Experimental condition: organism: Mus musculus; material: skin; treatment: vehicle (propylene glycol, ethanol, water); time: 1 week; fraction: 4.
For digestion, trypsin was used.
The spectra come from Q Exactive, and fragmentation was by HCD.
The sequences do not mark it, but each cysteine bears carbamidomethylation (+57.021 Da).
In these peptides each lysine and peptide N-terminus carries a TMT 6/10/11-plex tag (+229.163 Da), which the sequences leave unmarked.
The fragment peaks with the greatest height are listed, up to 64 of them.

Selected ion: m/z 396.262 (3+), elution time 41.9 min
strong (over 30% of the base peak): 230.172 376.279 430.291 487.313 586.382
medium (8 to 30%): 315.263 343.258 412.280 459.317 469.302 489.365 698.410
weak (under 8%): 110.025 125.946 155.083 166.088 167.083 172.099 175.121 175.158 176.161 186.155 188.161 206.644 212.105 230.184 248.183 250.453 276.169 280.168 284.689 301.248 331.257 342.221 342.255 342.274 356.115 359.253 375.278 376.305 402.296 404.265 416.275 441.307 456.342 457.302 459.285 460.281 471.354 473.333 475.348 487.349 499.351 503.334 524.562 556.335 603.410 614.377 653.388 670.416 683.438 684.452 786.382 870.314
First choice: LSGPNLK, confident, 99%
PTMs: only the fixed ones; Chemical formula: C48[13C]8H97N11[15N]2O14; Explained intensity: 83%; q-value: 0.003; Neutral mass: 1185.764 Da
Peaks accounted for: 155.083 -> int. GP, 212.105 -> int. PN, 230.172 -> cleaved tag, 315.263 -> a1, 342.221 -> y4-NH3^2, 343.258 -> b1, 359.253 -> y1-NH3, 376.279 -> y1, 402.296 -> a2, 412.280 -> b2-H2O, 430.291 -> b2, 459.317 -> a3, 469.302 -> b3-H2O, 471.354 -> y2-H2O, 487.313 -> b3, 489.365 -> y2, 586.382 -> y3-NH3, 603.410 -> y3, 670.416 -> a5, 683.438 -> y4-NH3, 698.410 -> b5